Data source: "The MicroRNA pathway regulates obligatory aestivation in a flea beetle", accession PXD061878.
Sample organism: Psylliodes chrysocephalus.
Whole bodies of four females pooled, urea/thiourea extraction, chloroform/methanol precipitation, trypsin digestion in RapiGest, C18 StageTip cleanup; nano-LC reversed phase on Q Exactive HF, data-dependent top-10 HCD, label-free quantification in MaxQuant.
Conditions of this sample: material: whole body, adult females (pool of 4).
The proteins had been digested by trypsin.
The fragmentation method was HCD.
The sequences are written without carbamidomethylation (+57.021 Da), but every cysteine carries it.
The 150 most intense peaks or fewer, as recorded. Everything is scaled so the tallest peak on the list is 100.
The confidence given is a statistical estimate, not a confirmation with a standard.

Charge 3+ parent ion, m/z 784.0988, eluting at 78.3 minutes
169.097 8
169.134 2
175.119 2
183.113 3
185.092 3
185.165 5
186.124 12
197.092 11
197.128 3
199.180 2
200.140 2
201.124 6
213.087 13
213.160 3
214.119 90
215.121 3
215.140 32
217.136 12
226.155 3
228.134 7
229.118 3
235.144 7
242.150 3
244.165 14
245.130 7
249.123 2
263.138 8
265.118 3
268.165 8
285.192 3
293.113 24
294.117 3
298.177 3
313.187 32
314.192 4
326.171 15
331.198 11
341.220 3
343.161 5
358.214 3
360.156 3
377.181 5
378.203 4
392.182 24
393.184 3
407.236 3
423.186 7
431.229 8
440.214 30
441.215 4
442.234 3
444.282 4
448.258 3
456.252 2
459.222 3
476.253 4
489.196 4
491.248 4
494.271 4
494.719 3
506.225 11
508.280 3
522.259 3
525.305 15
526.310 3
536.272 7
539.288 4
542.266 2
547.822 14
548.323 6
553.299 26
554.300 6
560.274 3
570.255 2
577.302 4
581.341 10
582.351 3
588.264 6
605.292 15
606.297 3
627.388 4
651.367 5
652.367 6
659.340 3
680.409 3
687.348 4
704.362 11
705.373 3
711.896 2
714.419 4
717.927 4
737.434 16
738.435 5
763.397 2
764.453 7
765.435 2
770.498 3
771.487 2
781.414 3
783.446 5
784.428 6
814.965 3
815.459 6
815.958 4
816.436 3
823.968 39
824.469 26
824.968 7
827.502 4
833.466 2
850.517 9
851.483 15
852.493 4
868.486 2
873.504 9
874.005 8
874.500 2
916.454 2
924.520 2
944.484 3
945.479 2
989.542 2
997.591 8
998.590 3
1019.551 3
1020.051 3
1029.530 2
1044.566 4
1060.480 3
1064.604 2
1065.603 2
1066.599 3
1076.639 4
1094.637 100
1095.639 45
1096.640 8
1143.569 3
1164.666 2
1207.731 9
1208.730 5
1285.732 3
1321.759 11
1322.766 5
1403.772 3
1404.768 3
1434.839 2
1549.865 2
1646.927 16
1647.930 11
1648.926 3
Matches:
1. VNVYEVPDLNLPFLGVHLSPK (0.99)
Formula: C111H172N26O30
Monoisotopic mass: 2349.2733 Da
Precursor mass error: +0.6 ppm
Bond coverage: 18 of 20
Observed mass: 2349.275 Da
Ion assignments:
| m/z | ion |
|---|---|
| 169.134 | internal VP-CO |
| 183.113 | internal LS-H2O |
| 185.092 | internal SP |
| 186.124 | a2 |
| 197.092 | b2-NH3 |
| 197.128 | internal VP |
| 200.140 | internal LN-CO |
| 201.124 | internal LS |
| 213.087 | internal PD |
| 214.119 | b2 |
| 215.121 | b2 isotope |
| 217.136 | internal PF-CO |
| 226.155 | y2-H2O |
| 228.134 | internal LN |
| 229.118 | internal EV |
| 235.144 | internal VY-CO |
| 244.165 | y2 |
| 245.130 | internal PF |
| 263.138 | internal VY |
| 265.118 | internal YE-CO |
| 285.192 | a3 |
| 293.113 | internal YE |
| 294.117 | internal YE isotope |
| 298.177 | internal LSP |
| 313.187 | b3 |
| 314.192 | b3 isotope |
| 326.171 | internal EVP |
| 331.198 | y3 |
| 341.220 | internal LNL |
| 343.161 | internal DLN |
| 358.214 | internal LPF |
| 377.181 | internal NVY |
| 392.182 | internal VYE |
| 393.184 | internal VYE isotope |
| 440.214 | internal PDLN |
| 441.215 | internal PDLN isotope |
| 444.282 | y4 |
| 448.258 | a4 |
| 459.222 | b4-NH3 |
| 476.253 | b4 |
| 491.248 | internal VYEV |
| 506.225 | internal NVYE |
| 547.822 | y10^2 |
| 548.323 | y10^2 isotope |
| 553.299 | internal PDLNL |
| 554.300 | internal PDLNL isotope |
| 577.302 | a5 |
| 581.341 | y5 |
| 588.264 | b5-NH3 |
| 605.292 | b5 |
| 606.297 | b5 isotope |
| 651.367 | internal PFLGVH |
| 680.409 | y6 |
| 704.362 | b6 |
| 717.927 | y13^2 |
| 737.434 | y7 |
| 738.435 | y7 isotope |
| 814.965 | y15-H2O^2 |
| 815.459 | y15-NH3^2 |
| 815.958 | y15-NH3^2 isotope |
| 823.968 | y15^2 |
| 824.469 | y15^2 isotope |
| 824.968 | y15^2 2nd isotope |
| 850.517 | y8 |
| 873.504 | y16^2 |
| 874.005 | y16^2 isotope |
| 874.500 | y16^2 2nd isotope |
| 997.591 | y9 |
| 998.590 | y9 isotope |
| 1019.551 | y18^2 |
| 1020.051 | y18^2 isotope |
| 1029.530 | b9 |
| 1094.637 | y10 |
| 1095.639 | y10 isotope |
| 1096.640 | y10 2nd isotope |
| 1143.569 | b10 |
| 1207.731 | y11 |
| 1208.730 | y11 isotope |
| 1321.759 | y12 |
| 1322.766 | y12 isotope |
| 1434.839 | y13 |
| 1549.865 | y14 |
| 1646.927 | y15 |
| 1647.930 | y15 isotope |
| 1648.926 | y15 2nd isotope |